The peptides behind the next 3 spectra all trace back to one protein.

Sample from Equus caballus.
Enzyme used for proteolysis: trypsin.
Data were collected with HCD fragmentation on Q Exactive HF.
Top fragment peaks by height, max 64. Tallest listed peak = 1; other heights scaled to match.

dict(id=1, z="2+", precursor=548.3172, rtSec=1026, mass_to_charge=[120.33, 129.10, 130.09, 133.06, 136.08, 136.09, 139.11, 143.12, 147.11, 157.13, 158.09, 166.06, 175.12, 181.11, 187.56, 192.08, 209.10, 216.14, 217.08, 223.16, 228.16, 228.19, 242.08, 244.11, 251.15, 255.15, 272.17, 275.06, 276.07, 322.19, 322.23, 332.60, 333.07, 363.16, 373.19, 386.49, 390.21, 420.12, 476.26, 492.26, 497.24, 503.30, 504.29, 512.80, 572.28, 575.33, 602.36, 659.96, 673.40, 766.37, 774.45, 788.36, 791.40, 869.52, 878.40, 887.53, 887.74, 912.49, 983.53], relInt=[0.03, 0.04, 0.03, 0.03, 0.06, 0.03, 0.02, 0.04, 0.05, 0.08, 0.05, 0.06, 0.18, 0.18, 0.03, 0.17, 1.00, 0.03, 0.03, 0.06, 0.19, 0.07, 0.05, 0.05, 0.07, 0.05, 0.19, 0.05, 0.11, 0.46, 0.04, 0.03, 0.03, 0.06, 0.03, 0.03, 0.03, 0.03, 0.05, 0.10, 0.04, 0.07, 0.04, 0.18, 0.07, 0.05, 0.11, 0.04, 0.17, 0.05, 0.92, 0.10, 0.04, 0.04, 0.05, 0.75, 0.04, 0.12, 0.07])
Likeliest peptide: AHITAVISQR
Estimated confidence: 0.99
Fragment ions:
158.09,y1-NH3+
175.12,y1+
181.11,a2+
209.10,b2+
223.16,HI-CO internal
251.15,HI internal
322.19,b3+
390.21,y3+
476.26,b5-H2O+
512.80,y9++
575.33,b6-H2O+
602.36,y5+
673.40,y6+
774.45,y7+
869.52,y8-H2O+
887.53,y8+

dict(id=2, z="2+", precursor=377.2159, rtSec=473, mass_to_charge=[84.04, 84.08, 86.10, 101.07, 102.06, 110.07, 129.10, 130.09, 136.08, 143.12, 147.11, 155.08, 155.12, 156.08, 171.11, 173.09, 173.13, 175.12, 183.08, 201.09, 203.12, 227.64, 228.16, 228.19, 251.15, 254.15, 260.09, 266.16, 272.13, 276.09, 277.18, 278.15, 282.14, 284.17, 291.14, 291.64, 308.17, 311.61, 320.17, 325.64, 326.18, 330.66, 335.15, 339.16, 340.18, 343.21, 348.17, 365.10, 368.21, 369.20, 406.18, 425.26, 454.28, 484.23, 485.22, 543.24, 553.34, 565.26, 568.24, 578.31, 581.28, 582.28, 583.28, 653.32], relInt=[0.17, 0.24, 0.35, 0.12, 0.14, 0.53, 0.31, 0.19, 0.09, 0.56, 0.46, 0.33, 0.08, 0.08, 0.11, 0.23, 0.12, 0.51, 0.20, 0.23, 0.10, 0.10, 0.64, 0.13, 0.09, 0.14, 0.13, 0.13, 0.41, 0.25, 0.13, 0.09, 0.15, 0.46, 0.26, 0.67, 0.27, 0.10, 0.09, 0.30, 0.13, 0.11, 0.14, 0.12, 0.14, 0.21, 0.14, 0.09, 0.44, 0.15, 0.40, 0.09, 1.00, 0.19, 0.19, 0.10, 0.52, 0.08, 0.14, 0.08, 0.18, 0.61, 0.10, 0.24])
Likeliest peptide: EAVGLHK
Estimated confidence: 0.85
Competing matches: other, 0.15
Fragment ions:
84.04,E-H2O immonium
84.08,K-NH3 immonium
86.10,L/I immonium
102.06,a1+
110.07,H immonium
129.10,y1-H2O+
130.09,y1-NH3+
147.11,y1+
173.09,a2+
183.08,b2-H2O+
201.09,b2+
227.64,y4++
266.16,y2-H2O+
277.18,y5++
282.14,b3-H2O+
284.17,y2+
308.17,GLH internal
339.16,b4-H2O+
368.21,p-H2O++
454.28,y4+
553.34,y5+

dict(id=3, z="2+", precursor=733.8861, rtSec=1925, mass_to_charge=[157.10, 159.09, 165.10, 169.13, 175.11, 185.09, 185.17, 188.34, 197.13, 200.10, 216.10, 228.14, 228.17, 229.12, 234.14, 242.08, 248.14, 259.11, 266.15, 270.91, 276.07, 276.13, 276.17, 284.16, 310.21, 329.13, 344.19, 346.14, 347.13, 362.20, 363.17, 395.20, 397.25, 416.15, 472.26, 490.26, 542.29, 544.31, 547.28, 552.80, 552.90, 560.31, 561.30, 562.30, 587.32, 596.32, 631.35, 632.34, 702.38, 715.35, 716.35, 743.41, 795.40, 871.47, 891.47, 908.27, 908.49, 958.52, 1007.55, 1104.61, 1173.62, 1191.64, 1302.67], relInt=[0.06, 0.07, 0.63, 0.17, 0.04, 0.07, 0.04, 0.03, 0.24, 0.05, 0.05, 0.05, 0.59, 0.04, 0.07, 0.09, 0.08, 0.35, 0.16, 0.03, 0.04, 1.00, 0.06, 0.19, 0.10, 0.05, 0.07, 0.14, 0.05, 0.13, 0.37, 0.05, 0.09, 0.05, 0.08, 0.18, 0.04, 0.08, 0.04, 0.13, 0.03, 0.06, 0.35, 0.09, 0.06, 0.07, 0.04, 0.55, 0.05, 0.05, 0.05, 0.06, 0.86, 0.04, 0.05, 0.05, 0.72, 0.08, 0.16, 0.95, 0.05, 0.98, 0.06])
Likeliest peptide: FQSPVLYAAQQSK
Estimated confidence: 0.99
Fragment ions:
157.10,SP-CO internal
169.13,PV-CO internal
185.09,SP internal
197.13,PV internal
200.10,AQ internal
216.10,QS internal
234.14,y2+
248.14,a2+
259.11,b2-NH3+
266.15,SPV-H2O internal
276.13,b2+
284.16,SPV internal
310.21,PVL internal
344.19,y3-H2O+
346.14,b3-NH3+
362.20,y3+
363.17,b3+
397.25,SPVL internal
472.26,y4-H2O+
490.26,y4+
544.31,PVLYA internal
552.80,y10++
561.30,y5+
587.32,y11-H2O++
596.32,y11++
632.34,y6+
795.40,y7+
891.47,y8-NH3+
908.49,y8+
1007.55,y9+
1104.61,y10+
1173.62,y11-H2O+
1191.64,y11+

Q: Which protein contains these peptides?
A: Beta-mannosidase (MANBA, A0A9L0TSA5).

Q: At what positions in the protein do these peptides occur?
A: FQSPVLYAAQQSK (144-156), EAVGLHK (799-805), AHITAVISQR (806-815).

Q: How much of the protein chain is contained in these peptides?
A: Coverage: 30 of 883 residues, 3%.